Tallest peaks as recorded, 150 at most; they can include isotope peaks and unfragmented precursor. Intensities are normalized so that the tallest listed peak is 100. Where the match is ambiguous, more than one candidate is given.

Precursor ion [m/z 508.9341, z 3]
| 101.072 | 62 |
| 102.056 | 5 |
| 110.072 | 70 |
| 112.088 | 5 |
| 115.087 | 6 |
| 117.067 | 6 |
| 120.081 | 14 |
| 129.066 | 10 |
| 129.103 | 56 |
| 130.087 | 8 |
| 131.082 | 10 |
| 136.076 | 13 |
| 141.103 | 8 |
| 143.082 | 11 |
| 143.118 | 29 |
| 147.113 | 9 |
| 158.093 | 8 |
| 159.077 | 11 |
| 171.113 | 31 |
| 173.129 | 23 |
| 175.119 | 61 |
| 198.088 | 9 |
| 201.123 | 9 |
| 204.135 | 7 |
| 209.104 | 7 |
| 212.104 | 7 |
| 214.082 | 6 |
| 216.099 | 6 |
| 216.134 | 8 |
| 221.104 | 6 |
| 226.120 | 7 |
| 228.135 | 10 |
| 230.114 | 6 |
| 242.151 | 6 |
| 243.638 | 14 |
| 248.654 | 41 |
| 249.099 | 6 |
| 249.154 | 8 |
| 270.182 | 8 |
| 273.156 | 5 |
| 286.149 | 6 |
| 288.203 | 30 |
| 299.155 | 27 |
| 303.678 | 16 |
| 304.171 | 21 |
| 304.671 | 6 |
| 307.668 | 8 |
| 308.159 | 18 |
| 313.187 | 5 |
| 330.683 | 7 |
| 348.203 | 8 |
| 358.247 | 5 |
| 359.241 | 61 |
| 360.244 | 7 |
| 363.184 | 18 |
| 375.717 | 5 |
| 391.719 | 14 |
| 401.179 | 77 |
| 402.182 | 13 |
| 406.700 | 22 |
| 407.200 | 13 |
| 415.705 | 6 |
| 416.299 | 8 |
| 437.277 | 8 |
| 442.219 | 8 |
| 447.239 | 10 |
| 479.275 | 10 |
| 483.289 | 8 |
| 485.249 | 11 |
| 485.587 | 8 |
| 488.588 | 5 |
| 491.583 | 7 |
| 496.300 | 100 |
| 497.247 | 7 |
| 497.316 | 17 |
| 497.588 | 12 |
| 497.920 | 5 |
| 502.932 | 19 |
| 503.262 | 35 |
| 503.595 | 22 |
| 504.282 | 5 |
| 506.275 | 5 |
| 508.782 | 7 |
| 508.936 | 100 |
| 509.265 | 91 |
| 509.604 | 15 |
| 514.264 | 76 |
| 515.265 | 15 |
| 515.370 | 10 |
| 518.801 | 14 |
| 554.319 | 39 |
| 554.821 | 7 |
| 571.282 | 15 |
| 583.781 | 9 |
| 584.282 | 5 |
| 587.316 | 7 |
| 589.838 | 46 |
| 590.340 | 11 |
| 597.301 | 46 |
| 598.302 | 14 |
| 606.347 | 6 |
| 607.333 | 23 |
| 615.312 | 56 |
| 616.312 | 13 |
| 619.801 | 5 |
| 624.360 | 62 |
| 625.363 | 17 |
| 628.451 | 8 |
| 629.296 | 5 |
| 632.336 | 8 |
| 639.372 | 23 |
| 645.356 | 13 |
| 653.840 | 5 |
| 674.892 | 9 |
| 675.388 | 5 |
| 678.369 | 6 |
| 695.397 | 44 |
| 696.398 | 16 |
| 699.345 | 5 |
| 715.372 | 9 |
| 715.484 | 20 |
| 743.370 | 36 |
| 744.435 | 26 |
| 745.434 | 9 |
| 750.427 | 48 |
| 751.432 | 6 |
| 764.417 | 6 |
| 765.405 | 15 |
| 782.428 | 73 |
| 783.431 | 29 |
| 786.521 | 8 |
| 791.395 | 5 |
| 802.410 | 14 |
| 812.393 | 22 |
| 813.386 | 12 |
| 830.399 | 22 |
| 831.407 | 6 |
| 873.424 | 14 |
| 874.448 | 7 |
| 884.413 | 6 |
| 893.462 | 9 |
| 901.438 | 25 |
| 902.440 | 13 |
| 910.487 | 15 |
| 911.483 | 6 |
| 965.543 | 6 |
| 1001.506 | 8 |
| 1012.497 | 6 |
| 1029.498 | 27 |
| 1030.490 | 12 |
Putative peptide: REDITQSAQHALR
Estimated probability: 0.99
Modified residues: none; Calculated monoisotopic mass: 1523.7805 Da; Explained intensity: 67%; Bond coverage: 11 of 12; Source protein: Interleukin enhancer-binding factor 3 (ILF3, Q12906)
Fragment matches: 175.119 is y1, 288.203 is y2, 359.241 is y3, 496.300 is y4, 248.654 is y4²⁺, 624.360 is y5, 695.397 is y6, 348.203 is y6²⁺, 782.428 is y7, 391.719 is y7²⁺, 910.487 is y8, 506.275 is y9²⁺, 286.149 is b2, 401.179 is b3, 514.264 is b4, 615.312 is b5, 308.159 is b5²⁺, 743.370 is b6, 830.399 is b7, 415.705 is b7²⁺, 901.438 is b8, 1029.498 is b9, 583.781 is b10²⁺, 158.093 is y1-NH3, 479.275 is y4-NH3, 607.333 is y5-NH3, 304.171 is y5-NH3²⁺, 678.369 is y6-NH3, 764.417 is y7-H2O, 765.405 is y7-NH3, 893.462 is y8-NH3, 447.239 is y8-NH3²⁺, 597.301 is b5-H2O, 299.155 is b5-H2O²⁺, 363.184 is b6-H2O²⁺, 812.393 is b7-H2O, 406.700 is b7-H2O²⁺, 884.413 is b8-NH3, 442.219 is b8-H2O²⁺, 587.316 is a5, 715.372 is a6, 802.410 is a7, 1001.506 is a9, 502.932 is precursor-H2O³⁺, 503.262 is precursor-NH3³⁺, 508.936 is precursor³⁺, 131.082 is internal SA-CO, 159.077 is internal SA, 198.088 is internal QS-H2O, 209.104 is internal HA, 212.104 is internal TQ-H2O, 216.099 is internal QS, 230.114 is internal TQ, 101.072 is Imm-Q, 102.056 is Imm-E, 110.072 is Imm-H, 112.088 is Imm-R-NH3, 249.154 is y4²⁺ 13C, 304.671 is y5-NH3²⁺ 13C, 360.244 is y3 13C, 402.182 is b3 13C, 407.200 is b7-H2O²⁺ 13C, 503.595 is precursor-NH3³⁺ 13C, 509.265 is precursor³⁺ 13C, 509.604 is precursor³⁺ 13C2, 515.265 is b4 13C, 584.282 is b10²⁺ 13C, 598.302 is b5-H2O 13C, 616.312 is b5 13C, 625.363 is y5 13C, 696.398 is y6 13C, 783.431 is y7 13C, 831.407 is b7 13C, 902.440 is b8 13C, 911.483 is y8 13C

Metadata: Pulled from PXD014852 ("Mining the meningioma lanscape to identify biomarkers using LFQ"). Biological source: Homo sapiens. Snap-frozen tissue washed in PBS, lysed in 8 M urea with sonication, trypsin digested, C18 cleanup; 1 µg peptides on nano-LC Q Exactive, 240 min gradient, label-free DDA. The sample: material: brain tumor tissue; clinical group: meningioma. Proteins were subjected to digestion with trypsin. Instrument: Q Exactive; fragmentation: HCD.